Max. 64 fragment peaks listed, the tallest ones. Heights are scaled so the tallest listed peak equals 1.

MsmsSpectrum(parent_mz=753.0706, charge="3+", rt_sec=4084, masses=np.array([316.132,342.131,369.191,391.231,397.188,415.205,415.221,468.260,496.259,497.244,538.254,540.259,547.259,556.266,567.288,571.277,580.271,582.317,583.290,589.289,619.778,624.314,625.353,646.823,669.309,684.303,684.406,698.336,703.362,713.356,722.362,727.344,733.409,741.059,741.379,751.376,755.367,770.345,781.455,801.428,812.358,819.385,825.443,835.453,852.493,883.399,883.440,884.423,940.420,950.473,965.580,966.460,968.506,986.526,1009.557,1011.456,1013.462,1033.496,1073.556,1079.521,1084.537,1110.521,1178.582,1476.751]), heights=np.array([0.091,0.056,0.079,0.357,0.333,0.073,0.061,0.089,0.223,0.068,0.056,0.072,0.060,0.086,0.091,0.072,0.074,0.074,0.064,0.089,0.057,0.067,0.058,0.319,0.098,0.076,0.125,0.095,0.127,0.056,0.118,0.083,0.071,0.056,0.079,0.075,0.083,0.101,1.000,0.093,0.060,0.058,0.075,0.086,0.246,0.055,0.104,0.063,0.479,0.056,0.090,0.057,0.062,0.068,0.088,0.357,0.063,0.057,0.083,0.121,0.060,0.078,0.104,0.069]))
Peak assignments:
y(6): 684.41
y(7): 781.46
y(7)^2: 391.23
y(8): 852.49
y(9): 965.58
b(6): 722.36
b(7): 835.45
b(8): 950.47
b(9): 1079.52
b(9)^2: 540.26
b(10): 1178.58
b(11)^2: 646.82
b(12)^2: 703.36
b(13): 1476.75
Suggested sequence: EGHWVLLDEVNLAPPEILGR (very likely)
Modifications: none | Formula: C103H161N27O30 | Calculated monoisotopic mass: 2256.1903 Da | Mass error: -0.1 ppm | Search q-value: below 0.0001 | Stretches of unproven order: E1-L6, P15-R20

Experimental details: Sample species: Arabidopsis thaliana. Recorded for this sample: extract: IgG bead affinity purification, in-gel tryptic digest. Peptides were produced with trypsin as the protease. The instrument used was maXis.